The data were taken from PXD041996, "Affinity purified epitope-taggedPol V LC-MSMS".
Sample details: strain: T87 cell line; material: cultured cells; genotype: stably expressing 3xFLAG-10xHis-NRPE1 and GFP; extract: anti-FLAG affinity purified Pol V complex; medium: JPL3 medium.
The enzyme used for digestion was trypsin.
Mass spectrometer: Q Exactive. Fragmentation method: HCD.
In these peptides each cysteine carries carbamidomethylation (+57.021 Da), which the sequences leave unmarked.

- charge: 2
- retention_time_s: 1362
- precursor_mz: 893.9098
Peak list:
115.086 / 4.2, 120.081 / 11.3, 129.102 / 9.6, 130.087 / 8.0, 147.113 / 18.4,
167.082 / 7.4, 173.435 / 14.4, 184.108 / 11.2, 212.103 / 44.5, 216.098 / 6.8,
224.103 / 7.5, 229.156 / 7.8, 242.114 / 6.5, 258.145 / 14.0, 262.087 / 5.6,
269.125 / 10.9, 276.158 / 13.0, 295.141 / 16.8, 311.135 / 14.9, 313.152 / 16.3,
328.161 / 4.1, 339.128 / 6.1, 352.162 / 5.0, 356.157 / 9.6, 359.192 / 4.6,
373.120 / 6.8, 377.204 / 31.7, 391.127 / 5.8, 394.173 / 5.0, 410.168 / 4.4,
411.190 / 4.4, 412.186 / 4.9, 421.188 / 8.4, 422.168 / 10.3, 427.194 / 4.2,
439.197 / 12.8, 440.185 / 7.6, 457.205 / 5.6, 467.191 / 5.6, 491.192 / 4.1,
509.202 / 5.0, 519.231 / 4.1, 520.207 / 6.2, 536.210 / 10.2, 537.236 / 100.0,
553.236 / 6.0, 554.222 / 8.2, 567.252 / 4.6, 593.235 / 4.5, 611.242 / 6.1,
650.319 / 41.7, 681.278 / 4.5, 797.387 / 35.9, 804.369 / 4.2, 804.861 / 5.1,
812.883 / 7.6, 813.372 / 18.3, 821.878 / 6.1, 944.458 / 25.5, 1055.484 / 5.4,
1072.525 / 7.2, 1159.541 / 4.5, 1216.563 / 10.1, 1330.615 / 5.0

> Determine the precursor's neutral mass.
Mass (neutral) 1785.805 Da, computed as (m/z − 1.00728) × 2.

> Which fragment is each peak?
m/z 147.113: y1
m/z 276.158: y2
m/z 377.204: y3
m/z 537.236: y4
m/z 650.319: y5
m/z 797.387: y6
m/z 944.458: y7
m/z 1072.525: y8
m/z 1159.541: y9
m/z 1216.563: y10
m/z 1330.615: y11
m/z 821.878: y14++
m/z 242.114: b3
m/z 356.157: b4
m/z 457.205: b5
m/z 129.102: y1-H2O
m/z 130.087: y1-NH3
m/z 258.145: y2-H2O
m/z 359.192: y3-H2O
m/z 520.207: y4-NH3
m/z 1055.484: y8-NH3
m/z 812.883: y14-H2O++
m/z 813.372: y14-NH3++
m/z 224.103: b3-H2O
m/z 339.128: b4-NH3
m/z 439.197: b5-H2O
m/z 553.236: b6-H2O
m/z 554.222: b6-NH3
m/z 611.242: b7-NH3
m/z 328.161: a4
m/z 184.108: PN-CO internal
m/z 212.103: PN internal
m/z 216.098: NT internal
m/z 262.087: CT internal
m/z 269.125: GPN internal
m/z 295.141: PNT-H2O internal
m/z 313.152: PNT internal
m/z 373.120: CTE-H2O internal
m/z 391.127: CTE internal
m/z 421.188: FIC internal
m/z 427.194: PNTN internal
m/z 120.081: imm F

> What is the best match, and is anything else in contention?
SGPNTNGSQFFICTEK (99%)

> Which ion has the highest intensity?
mz=537.236; ion=y4; description=the last 4 residues (CTEK), charge 1+

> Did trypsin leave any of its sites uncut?
The peptide contains none.

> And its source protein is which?
Peptidyl-prolyl cis-trans isomerase CYP19-3 (CYP19-3, Q38867), residues 110 to 125.

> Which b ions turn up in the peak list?
b3, b4 and b5.